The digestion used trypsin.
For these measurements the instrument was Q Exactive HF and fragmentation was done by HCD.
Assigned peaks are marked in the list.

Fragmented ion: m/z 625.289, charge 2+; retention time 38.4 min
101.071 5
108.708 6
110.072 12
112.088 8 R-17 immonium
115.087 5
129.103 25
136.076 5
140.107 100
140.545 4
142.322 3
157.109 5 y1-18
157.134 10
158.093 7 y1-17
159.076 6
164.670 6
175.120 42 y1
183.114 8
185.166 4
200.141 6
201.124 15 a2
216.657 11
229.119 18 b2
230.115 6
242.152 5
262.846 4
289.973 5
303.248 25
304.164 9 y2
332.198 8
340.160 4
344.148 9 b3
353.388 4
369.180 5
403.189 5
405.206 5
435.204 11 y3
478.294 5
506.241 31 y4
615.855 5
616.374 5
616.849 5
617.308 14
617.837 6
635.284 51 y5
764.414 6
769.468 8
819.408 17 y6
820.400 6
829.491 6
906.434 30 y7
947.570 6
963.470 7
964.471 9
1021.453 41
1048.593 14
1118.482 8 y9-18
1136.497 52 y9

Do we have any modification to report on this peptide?
Yes, the peptide bears propionylation on K5.

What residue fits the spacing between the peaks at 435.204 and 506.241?
The gap is 71.037, which matches alanine (A), residue mass 71.037.

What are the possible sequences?
IDDSK[Propionyl]EAMER [0.90]